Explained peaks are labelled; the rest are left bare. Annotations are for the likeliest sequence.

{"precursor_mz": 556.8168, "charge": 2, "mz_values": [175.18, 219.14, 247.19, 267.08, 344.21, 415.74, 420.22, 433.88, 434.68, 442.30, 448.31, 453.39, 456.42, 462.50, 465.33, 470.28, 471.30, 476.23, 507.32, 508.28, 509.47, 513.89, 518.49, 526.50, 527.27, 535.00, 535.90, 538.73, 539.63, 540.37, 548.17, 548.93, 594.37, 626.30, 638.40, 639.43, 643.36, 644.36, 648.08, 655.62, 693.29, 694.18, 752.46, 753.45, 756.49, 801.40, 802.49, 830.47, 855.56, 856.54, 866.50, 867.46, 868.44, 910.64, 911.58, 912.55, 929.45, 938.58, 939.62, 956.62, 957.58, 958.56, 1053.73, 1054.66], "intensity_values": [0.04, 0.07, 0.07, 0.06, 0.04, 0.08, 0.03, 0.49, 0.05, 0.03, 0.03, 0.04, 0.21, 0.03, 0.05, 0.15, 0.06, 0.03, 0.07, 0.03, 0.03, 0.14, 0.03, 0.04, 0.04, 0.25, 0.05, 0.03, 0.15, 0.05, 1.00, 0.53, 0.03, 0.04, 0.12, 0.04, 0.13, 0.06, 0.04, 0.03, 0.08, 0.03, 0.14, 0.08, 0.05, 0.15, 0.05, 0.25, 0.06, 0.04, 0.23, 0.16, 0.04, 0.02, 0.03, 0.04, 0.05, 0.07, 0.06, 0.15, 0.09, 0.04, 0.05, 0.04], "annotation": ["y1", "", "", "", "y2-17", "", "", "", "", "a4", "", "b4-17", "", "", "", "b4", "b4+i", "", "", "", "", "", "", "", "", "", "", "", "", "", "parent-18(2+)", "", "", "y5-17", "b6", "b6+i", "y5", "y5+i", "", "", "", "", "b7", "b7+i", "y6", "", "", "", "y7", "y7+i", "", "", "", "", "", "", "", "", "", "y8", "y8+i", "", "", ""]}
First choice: RTVLPANWR
Probability correct: 0.99
Formula: C50H81N17O12
Matched intensity: 36%
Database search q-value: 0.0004
Stretches of unproven order: P5-A6

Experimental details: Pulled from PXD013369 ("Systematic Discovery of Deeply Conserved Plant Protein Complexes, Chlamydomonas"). The sample is from Chlamydomonas reinhardtii. Recorded for this sample: run type: fraction series; strain: UTEX 2337 (cell wall-less); material: whole cells; extract: nuclear extract (CelLytic PN kit); method: size exclusion fractionation (BioSep-SEC-s4000), Orbitrap Fusion; fraction: 34. Protease for the digest: trypsin. MS2 resolution: low (0.5 m/z tolerance).